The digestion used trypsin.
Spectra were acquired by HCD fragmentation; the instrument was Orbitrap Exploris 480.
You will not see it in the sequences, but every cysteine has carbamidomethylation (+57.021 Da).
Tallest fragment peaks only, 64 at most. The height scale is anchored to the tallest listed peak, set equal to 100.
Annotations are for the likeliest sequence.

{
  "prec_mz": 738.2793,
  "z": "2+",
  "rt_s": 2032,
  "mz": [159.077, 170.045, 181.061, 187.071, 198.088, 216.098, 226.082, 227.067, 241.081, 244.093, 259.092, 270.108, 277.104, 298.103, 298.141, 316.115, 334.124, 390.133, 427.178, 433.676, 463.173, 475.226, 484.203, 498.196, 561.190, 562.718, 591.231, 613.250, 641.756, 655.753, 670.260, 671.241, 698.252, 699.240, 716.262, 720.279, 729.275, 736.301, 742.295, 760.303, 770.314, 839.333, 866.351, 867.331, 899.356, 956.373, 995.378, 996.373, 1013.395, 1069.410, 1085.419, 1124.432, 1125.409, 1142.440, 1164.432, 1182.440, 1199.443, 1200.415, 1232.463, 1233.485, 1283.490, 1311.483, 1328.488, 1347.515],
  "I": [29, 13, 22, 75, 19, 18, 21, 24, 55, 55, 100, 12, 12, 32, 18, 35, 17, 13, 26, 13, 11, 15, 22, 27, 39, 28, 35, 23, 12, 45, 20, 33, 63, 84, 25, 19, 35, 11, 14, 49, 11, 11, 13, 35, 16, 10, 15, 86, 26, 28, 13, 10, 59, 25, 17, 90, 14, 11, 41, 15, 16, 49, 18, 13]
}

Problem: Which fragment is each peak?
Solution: 277.104 (y2); 334.124 (y3); 463.173 (y4); 760.303 (y7); 1069.410 (y10); 1232.463 (y11); 1347.515 (y12); 244.093 (b2); 716.262 (b6); 1013.395 (b9); 1142.440 (b10); 1199.443 (b11); 1328.488 (b12); 259.092 (y2-H2O); 316.115 (y3-H2O); 742.295 (y7-H2O); 226.082 (b2-H2O); 227.067 (b2-NH3); 390.133 (b3-NH3); 561.190 (b5-H2O); 698.252 (b6-H2O); 699.240 (b6-NH3); 866.351 (b8-H2O); 867.331 (b8-NH3); 433.676 (b8-H2O^2+); 995.378 (b9-H2O); 996.373 (b9-NH3); 498.196 (b9-H2O^2+); 1124.432 (b10-H2O); 1125.409 (b10-NH3); 562.718 (b10-H2O^2+); 1182.440 (b11-NH3); 591.231 (b11-H2O^2+); 1311.483 (b12-NH3); 655.753 (b12-H2O^2+); 216.098 (a2); 729.275 (precursor-H2O^2+); 159.077 (internal-EG-CO); 187.071 (internal-EG); 298.141 (internal-PAE); 484.203 (internal-PAEEG); 613.250 (internal-PAEEGE)

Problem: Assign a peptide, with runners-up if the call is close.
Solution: QDYGDHPAEEGEE, 99%